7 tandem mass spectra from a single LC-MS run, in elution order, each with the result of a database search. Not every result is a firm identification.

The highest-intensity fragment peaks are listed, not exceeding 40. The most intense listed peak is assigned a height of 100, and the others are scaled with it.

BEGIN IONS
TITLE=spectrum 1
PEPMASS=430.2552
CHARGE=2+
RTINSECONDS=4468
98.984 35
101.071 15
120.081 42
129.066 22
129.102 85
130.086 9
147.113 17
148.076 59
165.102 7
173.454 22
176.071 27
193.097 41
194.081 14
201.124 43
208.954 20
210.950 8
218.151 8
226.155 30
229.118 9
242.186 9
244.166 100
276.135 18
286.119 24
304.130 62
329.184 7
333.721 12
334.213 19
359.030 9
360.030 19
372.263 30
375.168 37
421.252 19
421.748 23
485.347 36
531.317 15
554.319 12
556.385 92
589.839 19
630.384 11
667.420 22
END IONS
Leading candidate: (fo)-FQALKPK (fairly high, 90%)
Calculated mass: 858.4963 Da; Backbone bonds with an ion: 6 of 6; Protein: EH domain-containing protein 1 (Ehd1, Q9WVK4); Residues: 371-377
Peak identities: 101.071 = imm Q | 120.081 = imm F | 129.102 = y(1)-H2O | 130.086 = y(1)-NH3 | 147.113 = y(1) | 148.076 = a(1) | 176.071 = b(1) | 226.155 = y(2)-H2O | 242.186 = int(LK) | 244.166 = y(2) | 276.135 = a(2) | 286.119 = b(2)-H2O | 304.130 = b(2) | 334.213 = y(6)-NH3(2+) | 372.263 = y(3) | 375.168 = b(3) | 421.252 = parent-H2O(2+) | 421.748 = parent-NH3(2+) | 485.347 = y(4) | 556.385 = y(5) | 667.420 = y(6)-NH3

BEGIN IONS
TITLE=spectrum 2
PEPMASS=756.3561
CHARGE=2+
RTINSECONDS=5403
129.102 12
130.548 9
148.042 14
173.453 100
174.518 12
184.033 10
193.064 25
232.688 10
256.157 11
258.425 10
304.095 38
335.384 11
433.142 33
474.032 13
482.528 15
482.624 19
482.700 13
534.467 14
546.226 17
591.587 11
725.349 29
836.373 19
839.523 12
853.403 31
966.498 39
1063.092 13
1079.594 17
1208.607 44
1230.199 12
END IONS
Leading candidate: (fo)-M(ox)QELLQTQDFSK (very low, 35%); another sequence or form (medium, 65%)
Peak identities: 129.102 = y(1)-H2O | 148.042 = a(1) | 304.095 = b(2) | 433.142 = b(3) | 546.226 = b(4) | 725.349 = y(6) | 836.373 = y(7)-NH3 | 853.403 = y(7) | 966.498 = y(8) | 1079.594 = y(9) | 1208.607 = y(10)

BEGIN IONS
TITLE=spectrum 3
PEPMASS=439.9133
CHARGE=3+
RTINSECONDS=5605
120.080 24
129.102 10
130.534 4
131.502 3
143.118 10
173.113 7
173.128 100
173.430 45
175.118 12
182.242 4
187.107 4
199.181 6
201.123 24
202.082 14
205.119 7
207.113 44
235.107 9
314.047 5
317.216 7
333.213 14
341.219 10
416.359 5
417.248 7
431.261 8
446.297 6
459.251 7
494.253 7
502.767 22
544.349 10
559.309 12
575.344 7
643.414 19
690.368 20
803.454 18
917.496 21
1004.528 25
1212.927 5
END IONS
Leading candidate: SLLSNLDEIK(cm)K (low, 45%); SLLSNLDEIKK(cm) (very low, 30%); another sequence or form (very low, 25%)
Too few site-determining ions to place the modification firmly.
Peak identities, assuming the first: 129.102 = y(1)-H2O | 173.128 = a(2) | 201.123 = b(2) | 202.082 = int(SN) | 333.213 = y(2) | 446.297 = y(3) | 459.251 = y(7)(2+) | 494.253 = y(8)-NH3(2+) | 502.767 = y(8)(2+) | 559.309 = y(9)(2+) | 575.344 = y(4) | 690.368 = y(5) | 803.454 = y(6) | 917.496 = y(7) | 1004.528 = y(8)

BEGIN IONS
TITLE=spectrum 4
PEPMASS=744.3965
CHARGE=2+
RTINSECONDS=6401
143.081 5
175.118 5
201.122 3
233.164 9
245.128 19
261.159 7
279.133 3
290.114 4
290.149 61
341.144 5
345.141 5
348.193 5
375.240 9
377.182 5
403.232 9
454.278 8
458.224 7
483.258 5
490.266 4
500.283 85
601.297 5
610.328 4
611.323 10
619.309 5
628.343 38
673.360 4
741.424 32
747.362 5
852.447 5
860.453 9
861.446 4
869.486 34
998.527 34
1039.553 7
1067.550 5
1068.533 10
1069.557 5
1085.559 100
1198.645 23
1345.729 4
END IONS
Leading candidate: unassigned

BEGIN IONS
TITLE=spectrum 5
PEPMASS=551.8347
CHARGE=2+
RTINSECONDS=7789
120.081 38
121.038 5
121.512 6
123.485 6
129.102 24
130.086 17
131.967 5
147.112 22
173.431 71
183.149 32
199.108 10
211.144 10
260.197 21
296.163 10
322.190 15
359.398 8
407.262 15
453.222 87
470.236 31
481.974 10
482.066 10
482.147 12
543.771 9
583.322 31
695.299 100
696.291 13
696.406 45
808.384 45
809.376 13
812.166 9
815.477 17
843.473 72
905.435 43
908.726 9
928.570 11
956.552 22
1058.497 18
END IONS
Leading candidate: (fo)-RGLDLLFLK (low, 55%); another sequence or form (low, 45%)
Peak identities: 120.081 = imm F | 129.102 = y(1)-H2O | 130.086 = y(1)-NH3 | 147.112 = y(1) | 260.197 = y(2) | 407.262 = y(3) | 470.236 = b(4) | 583.322 = b(5) | 696.406 = b(6) | 815.477 = a(7) | 843.473 = b(7) | 956.552 = b(8)

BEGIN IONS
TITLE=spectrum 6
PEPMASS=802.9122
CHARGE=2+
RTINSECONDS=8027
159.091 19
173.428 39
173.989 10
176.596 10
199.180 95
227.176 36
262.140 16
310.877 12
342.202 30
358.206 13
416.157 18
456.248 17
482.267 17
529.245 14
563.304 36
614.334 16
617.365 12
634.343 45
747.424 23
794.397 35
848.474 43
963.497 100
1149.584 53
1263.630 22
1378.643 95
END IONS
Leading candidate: LLDNWDTLASTLS(fo)K (fairly high, 85%); another sequence or form (very low, 15%)
Calculated mass: 1603.8094 Da; Backbone bonds with an ion: 9 of 13; Protein: Apolipoprotein A-I (APOA1, P15497); Residues: 69-82
Peak identities: 159.091 = imm W | 199.180 = a(2) | 227.176 = b(2) | 262.140 = y(2) | 342.202 = b(3) | 416.157 = int(DNW) | 456.248 = b(4) | 529.245 = int(LDNW) | 563.304 = y(5) | 634.343 = y(6) | 747.424 = y(7) | 794.397 = parent-NH3(2+) | 848.474 = y(8) | 963.497 = y(9) | 1149.584 = y(10) | 1263.630 = y(11) | 1378.643 = y(12)

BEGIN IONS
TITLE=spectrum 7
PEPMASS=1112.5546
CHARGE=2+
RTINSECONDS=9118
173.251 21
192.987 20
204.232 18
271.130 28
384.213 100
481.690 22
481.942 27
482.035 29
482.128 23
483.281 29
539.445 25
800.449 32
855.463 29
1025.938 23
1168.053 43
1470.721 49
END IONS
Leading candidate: (fo)-EILVGDVGQTVDDPYTTFVK (low, 40%); another sequence or form (low, 60%)
Peak identities: 271.130 = b(2) | 384.213 = b(3) | 483.281 = b(4) | 855.463 = y(7) | 1470.721 = y(13)

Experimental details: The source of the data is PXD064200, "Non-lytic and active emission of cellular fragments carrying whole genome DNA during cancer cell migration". The specimen is from Mus musculus. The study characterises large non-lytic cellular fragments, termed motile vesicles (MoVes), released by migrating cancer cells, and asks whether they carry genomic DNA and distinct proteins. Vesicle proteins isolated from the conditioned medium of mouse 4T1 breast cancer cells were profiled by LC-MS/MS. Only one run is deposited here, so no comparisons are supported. EV proteins from 200 ml conditioned medium; 20 µg in-gel stacking, DTT reduction, alkylation, trypsin; C18 nanoLC 3 h gradient; Orbitrap Fusion DDA, MS1 120k, HCD 15k, top speed. Enzymatic digestion was performed using trypsin. MS instrument: Orbitrap Fusion.